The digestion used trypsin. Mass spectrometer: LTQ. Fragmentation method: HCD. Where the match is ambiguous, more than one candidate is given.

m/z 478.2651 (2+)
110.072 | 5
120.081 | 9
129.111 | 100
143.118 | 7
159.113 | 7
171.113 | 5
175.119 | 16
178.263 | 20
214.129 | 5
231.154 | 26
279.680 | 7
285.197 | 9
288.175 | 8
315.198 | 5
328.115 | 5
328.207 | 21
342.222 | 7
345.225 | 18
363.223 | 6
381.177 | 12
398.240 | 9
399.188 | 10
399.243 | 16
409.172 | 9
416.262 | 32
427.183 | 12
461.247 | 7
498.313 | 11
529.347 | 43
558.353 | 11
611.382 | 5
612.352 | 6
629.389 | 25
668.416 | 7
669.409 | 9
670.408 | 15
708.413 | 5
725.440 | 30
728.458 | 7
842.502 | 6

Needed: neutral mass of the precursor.
Computed: 954.516 Da. Method: (m/z − 1.00728) × 2.

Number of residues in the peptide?
9 residues.

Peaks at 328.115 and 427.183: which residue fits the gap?
Observed difference: 99.068. Matching residue: valine (V). Residue mass: 99.068.

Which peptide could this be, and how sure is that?
(-17.03)-QESVLAGLR
Certainty: almost certain
Competing matches: none close

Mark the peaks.
175.119	y1
328.115	b3
345.225	y3
399.188	a4
409.172	b4-H2O
416.262	y4
427.183	b4
529.347	y5

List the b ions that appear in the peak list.
b3 and b4.

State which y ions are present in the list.
y1, y3, y4 and y5.